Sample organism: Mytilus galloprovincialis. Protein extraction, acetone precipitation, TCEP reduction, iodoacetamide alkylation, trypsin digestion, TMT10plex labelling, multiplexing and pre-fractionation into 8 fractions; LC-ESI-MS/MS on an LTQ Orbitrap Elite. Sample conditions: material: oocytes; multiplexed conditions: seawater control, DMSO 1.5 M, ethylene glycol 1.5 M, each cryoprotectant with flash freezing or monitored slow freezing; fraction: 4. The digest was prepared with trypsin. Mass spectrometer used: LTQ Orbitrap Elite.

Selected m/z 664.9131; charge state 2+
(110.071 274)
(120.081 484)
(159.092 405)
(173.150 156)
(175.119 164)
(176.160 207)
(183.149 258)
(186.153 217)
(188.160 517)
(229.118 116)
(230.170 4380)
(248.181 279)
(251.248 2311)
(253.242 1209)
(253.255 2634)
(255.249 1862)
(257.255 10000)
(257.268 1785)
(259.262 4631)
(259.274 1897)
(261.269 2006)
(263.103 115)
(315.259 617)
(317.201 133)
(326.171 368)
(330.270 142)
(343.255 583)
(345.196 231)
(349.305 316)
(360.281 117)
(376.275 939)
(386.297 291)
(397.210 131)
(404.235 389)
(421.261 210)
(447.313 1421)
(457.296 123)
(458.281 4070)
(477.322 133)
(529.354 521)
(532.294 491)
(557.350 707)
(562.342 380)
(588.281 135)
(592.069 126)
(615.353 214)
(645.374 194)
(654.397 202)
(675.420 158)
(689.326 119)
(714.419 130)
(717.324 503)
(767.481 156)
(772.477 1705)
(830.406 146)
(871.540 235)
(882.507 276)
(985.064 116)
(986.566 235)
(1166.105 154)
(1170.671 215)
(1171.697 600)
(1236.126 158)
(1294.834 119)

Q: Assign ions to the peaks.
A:
  230.170 whole tag
  458.281 b2
  772.477 y5
  447.313 y2
  376.275 y1
  557.350 b3
  315.259 a1
  343.255 b1
  529.354 a3
  562.342 y3
  326.171 int PLD
  882.507 b6
  871.540 y6
  986.566 y7
  654.397 b4
  675.420 y4
  767.481 b5
  397.210 int PLDA

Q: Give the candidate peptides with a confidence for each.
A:
  (tmt)-LDVPLDAK(tmt) | 0.99

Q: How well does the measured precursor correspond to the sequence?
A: The error is 0.0 ppm, given a calculated m/z of 664.9131.

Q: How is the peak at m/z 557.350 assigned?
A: What appears at m/z 557.350 is b3, namely the first 3 residues (LDV), charge 1+.